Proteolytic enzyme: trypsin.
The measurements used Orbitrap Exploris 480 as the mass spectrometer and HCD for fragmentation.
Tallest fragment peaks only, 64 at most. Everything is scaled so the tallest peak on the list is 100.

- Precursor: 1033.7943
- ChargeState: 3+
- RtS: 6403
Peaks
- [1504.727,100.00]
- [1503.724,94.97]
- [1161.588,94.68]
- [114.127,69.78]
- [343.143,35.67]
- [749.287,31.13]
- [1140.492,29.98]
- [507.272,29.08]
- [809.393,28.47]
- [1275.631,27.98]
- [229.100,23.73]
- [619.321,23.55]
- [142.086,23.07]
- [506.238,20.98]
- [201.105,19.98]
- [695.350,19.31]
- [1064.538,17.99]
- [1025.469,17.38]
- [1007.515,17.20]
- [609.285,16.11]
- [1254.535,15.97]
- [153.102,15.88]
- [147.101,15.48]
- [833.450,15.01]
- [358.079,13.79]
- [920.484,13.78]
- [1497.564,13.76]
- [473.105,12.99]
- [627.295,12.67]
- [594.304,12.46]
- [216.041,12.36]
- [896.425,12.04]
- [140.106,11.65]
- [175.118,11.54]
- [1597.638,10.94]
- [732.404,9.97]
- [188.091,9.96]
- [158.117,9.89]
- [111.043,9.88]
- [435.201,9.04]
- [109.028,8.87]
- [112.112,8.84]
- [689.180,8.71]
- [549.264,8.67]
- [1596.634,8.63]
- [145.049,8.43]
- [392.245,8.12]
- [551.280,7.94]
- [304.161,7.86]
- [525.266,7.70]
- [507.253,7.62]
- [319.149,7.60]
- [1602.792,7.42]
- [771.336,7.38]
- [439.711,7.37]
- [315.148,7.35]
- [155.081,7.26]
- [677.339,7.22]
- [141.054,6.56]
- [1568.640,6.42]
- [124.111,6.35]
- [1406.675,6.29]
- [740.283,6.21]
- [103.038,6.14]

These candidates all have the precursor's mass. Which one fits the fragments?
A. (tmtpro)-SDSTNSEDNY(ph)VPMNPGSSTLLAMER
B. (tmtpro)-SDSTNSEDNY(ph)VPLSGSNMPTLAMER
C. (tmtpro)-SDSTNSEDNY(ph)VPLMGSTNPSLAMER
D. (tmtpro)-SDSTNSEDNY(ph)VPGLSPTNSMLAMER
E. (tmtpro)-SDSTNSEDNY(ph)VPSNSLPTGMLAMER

Candidate A, (tmtpro)-SDSTNSEDNY(ph)VPMNPGSSTLLAMER. b and y ions matched: 26 for A, 19 for B, 19 for C, 19 for D and 19 for E.

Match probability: 0.99
Fragment ions: 155.081 (internal PG), 175.118 (y1), 201.105 (internal PM-CO), 216.041 (immonium Y(ph)), 229.100 (internal PM), 304.161 (y2), 343.143 (internal PMN), 358.079 (internal NY(ph)), 392.245 (b1), 435.201 (y3), 473.105 (internal DNY(ph)), 506.238 (y4), 507.272 (b2), 594.304 (b3), 619.321 (y5), 677.339 (b4-H2O), 695.350 (b4), 732.404 (y6), 809.393 (b5), 833.450 (y7), 896.425 (b6), 920.484 (y8), 1007.515 (y9), 1025.469 (b7), 1064.538 (y10), 1140.492 (b8), 1161.588 (y11), 1254.535 (b9), 1275.631 (y12), 1406.675 (y13), 1497.564 (b10), 1503.724 (y14), 1504.727 (y14 iso1), 1568.640 (a11), 1596.634 (b11), 1597.638 (b11 iso1), 1602.792 (y15)